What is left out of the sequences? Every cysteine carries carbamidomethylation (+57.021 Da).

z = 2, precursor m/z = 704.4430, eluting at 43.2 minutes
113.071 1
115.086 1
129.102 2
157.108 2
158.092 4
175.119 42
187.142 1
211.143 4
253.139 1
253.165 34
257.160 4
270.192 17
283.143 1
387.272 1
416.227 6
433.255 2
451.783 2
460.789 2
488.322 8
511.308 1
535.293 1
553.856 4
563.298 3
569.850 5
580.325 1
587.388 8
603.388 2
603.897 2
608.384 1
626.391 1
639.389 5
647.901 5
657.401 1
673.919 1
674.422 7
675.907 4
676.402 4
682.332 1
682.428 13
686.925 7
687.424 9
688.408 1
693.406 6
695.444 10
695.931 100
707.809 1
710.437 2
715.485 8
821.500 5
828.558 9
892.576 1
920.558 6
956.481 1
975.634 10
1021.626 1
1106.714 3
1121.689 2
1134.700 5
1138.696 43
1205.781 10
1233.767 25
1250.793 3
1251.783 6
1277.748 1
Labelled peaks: 175.119 (y(1)+ +R), 387.272 (y(3)+ +IV), 488.322 (y(4)+ +T), 587.388 (y(5)+ +V), 715.485 (y(6)+ +K), 828.558 (y(7)+ +L), 975.634 (y(8)+ +F), 1138.696 (y(9)+ +Y), 569.850 (y(9)++), 647.901 (y(10)++ +R), 270.192 (b(2)+ +LR), 433.255 (b(3)+ +Y), 580.325 (b(4)+ +F), 693.406 (b(5)+ +L), 821.500 (b(6)+ +K), 460.789 (b(7)++ +V), 1021.626 (b(8)+ +T), 511.308 (b(8)++), 1134.700 (b(9)+ +I), 1233.767 (b(10)+ +V), 157.108 (y(1)-H2O+), 158.092 (y(1)-NH3+), 257.160 (y(2)-NH3+), 639.389 (y(10)-NH3++), 253.165 (b(2)-NH3+), 416.227 (b(3)-NH3+), 563.298 (b(4)-NH3+), 451.783 (b(7)-H2O++), 608.384 (b(10)-H2O++), 1205.781 (a(10)+), 695.444 (parent-H2O++), 695.931 (parent-NH3++)
ID: LRYFLKVTIVR 99%
Calculated monoisotopic mass: 1406.8762 Da
Bond coverage: 10 of 10
From protein: Vacuolar protein sorting-associated protein 26A (VPS26A, O75436)
Position in protein: 128-138
Organism: Homo sapiens
Observed mass: 1406.871 Da

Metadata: In terms of species, the sample is from Homo sapiens. Enzymatic digestion was performed using trypsin. The fragments were produced by HCD.